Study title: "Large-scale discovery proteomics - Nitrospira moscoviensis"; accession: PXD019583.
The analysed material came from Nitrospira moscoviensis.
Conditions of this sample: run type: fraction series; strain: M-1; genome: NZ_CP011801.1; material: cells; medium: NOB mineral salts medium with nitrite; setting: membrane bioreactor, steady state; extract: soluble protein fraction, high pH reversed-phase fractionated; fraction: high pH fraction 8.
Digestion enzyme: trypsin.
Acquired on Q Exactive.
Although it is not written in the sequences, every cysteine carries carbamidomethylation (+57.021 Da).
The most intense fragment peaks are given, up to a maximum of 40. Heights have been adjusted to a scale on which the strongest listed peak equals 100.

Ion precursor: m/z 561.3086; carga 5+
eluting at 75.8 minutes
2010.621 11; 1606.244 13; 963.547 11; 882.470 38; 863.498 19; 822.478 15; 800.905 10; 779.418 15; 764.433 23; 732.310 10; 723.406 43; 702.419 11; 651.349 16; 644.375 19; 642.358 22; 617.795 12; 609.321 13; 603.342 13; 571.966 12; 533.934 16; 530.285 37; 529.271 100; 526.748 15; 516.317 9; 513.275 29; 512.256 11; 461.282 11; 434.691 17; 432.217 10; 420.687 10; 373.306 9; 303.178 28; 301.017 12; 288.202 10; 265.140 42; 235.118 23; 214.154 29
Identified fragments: {"y3": 303.178, "y4": 432.217, "y5": 529.271, "y5²⁺": 265.140, "y6": 642.358, "y7": 779.418, "b9²⁺": 434.691, "b11²⁺": 526.748, "b16³⁺": 533.934, "b18³⁺": 609.321, "y5-NH3": 512.256, "b13-H2O²⁺": 617.795, "int PH": 235.118}
Putative peptide: ATSGHGYGHAILSLPHLLVVHLPEAGR
Reliability: fairly confident, 90%
Modifications: none; Molecular formula: C127H200N38O34; Monoisotopic mass: 2801.5089 Da; Intensity explained: 43%; Cleavages seen: 9 of 26; Protein: Uncharacterized protein (NITMOv2_4502, A0A0K2GIW1); Precursor neutral mass: 2801.507 Da; Stretches of unproven order: A1-H9, A10-I11, L12-H16, A25-R27